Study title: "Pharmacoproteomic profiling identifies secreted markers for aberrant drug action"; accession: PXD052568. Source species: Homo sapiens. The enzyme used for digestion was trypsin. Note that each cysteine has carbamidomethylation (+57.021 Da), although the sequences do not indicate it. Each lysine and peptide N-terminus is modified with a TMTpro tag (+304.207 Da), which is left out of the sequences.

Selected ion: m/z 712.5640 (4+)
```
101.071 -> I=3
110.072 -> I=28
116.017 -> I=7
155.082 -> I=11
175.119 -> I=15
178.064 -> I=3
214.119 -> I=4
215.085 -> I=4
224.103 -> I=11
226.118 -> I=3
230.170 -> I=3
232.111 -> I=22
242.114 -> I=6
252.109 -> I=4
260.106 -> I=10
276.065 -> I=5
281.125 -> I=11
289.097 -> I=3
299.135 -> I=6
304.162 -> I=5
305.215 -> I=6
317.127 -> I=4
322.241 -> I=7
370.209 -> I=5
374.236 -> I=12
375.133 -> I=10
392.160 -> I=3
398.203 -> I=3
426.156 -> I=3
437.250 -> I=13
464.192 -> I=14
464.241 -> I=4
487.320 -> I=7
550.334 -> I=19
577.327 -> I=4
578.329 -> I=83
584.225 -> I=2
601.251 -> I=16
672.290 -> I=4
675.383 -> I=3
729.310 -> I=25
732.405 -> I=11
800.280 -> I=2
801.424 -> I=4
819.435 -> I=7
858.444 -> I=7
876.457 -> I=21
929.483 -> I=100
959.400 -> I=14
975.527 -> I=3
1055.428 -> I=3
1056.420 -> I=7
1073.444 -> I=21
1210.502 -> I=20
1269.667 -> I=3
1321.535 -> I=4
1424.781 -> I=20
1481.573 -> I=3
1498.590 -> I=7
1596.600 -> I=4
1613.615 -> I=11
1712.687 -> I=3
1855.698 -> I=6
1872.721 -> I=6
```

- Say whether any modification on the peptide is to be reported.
  No.

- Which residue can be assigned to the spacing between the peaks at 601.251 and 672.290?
  Taking the difference yields 71.039, in agreement with alanine (A), residue mass 71.037.

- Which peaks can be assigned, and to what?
  101.071 -> imm Q, 110.072 -> imm H, 155.082 -> int. PG, 175.119 -> y1+, 224.103 -> int. PGS-H2O, 232.111 -> int. VC-CO, 242.114 -> int. PGS, 252.109 -> int. HN, 260.106 -> int. VC, 276.065 -> int. DC, 289.097 -> int. CQ, 299.135 -> int. PGSG, 304.162 -> y2+, 305.215 -> cleaved tag, 317.127 -> int. GVC, 375.133 -> int. CVD, 398.203 -> int. PGSGV, 426.156 -> int. CQH, 437.250 -> a1+, 464.192 -> y3+, 550.334 -> a2+, 578.329 -> b2+, 584.225 -> y4-NH3+, 601.251 -> y4+, 672.290 -> y5+, 675.383 -> b3+, 729.310 -> y6+, 732.405 -> b4+, 801.424 -> b5-H2O+, 819.435 -> b5+, 858.444 -> b6-H2O+, 876.457 -> b6+, 959.400 -> y8+, 975.527 -> b7+, 1055.428 -> y9-H2O+, 1056.420 -> y9-NH3+, 1073.444 -> y9+, 1210.502 -> y10+, 1321.535 -> y11-NH3+, 1481.573 -> y12-NH3+, 1498.590 -> y12+, 1596.600 -> y13-NH3+, 1613.615 -> y13+, 1712.687 -> y14+, 1855.698 -> y15-NH3+, 1872.721 -> y15+

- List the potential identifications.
  CLPGSGVCVDCQHNTEGAHCER (prob. 0.99)

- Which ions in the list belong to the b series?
  b2, b3, b4, b5, b6 and b7.

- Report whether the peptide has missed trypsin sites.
  It has none.

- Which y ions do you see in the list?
  y1, y2, y3, y4, y5, y6, y8, y9, y10, y12, y13, y14 and y15.